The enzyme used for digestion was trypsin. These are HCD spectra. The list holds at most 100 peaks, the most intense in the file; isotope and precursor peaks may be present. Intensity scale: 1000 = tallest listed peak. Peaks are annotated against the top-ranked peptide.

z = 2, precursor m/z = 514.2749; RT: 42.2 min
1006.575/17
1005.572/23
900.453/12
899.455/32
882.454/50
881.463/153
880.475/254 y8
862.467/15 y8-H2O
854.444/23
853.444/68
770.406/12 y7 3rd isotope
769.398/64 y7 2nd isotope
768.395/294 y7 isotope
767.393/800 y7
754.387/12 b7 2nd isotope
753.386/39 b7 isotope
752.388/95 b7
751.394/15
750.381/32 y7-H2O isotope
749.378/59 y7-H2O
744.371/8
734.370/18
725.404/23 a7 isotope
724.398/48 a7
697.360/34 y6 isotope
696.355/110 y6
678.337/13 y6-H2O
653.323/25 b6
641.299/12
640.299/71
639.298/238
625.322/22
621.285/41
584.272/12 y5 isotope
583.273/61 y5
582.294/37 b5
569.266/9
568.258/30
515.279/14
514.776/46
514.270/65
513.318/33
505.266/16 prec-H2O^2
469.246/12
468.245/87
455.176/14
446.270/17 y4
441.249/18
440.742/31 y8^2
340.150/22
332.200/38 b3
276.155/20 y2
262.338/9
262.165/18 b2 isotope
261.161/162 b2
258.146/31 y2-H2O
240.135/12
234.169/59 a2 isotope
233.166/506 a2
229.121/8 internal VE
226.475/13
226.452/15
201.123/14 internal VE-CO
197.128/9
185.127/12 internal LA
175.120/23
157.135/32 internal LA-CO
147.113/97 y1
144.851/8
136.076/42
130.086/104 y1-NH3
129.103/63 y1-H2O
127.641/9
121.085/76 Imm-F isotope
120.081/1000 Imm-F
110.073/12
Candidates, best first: {"FLAIDAVEK + a sodium ion in place of a proton (+21.982 Da) (site open)": "very likely"}
Protein's organism: Triticum aestivum
Neutral mass: 1026.535 Da